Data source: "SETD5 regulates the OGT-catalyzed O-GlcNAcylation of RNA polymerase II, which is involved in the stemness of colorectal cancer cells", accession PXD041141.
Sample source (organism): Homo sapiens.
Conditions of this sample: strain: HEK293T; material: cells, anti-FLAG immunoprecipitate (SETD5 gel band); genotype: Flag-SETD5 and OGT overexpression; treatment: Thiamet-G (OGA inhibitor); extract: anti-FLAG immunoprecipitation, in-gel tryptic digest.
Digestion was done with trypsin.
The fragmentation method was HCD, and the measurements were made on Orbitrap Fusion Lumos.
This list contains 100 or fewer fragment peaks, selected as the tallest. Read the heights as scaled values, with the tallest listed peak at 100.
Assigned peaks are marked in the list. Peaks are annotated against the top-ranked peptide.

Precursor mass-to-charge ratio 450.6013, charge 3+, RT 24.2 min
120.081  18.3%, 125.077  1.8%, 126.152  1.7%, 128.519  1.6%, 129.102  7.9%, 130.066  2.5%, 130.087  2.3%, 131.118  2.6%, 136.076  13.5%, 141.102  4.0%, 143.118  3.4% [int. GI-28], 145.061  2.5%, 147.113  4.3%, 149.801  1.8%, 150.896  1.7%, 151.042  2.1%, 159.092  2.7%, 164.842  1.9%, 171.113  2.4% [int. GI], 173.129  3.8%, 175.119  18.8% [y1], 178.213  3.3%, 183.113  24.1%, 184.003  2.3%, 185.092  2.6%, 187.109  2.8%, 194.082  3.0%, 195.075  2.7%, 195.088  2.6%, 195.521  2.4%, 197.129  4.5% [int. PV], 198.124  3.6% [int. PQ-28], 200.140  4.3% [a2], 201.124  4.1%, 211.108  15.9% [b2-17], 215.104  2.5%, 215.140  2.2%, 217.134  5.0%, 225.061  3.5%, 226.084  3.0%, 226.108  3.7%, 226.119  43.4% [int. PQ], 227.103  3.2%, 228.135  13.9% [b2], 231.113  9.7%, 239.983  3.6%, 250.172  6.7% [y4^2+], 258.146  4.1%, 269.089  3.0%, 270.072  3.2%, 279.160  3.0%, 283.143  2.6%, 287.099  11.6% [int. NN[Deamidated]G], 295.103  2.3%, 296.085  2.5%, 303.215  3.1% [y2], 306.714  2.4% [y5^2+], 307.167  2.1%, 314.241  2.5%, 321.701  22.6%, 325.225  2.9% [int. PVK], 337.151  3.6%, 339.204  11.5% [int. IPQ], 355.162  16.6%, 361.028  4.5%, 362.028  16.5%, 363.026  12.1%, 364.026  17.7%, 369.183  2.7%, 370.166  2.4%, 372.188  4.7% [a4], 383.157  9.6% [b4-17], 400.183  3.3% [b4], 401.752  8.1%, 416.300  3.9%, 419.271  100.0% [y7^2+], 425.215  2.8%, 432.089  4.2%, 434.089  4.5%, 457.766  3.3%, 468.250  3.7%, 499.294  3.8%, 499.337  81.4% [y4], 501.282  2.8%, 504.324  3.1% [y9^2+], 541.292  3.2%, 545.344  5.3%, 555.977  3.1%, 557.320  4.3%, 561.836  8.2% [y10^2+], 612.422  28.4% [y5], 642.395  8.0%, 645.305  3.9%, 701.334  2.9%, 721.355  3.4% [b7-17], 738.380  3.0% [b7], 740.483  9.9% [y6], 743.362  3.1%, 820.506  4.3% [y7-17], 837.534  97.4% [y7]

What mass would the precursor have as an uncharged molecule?
The m/z less the proton mass (1.00728), all multiplied by 3, is 1348.782 Da.

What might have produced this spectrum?
LNN[Deamidated]GIPQIPVKR
Probability: 99%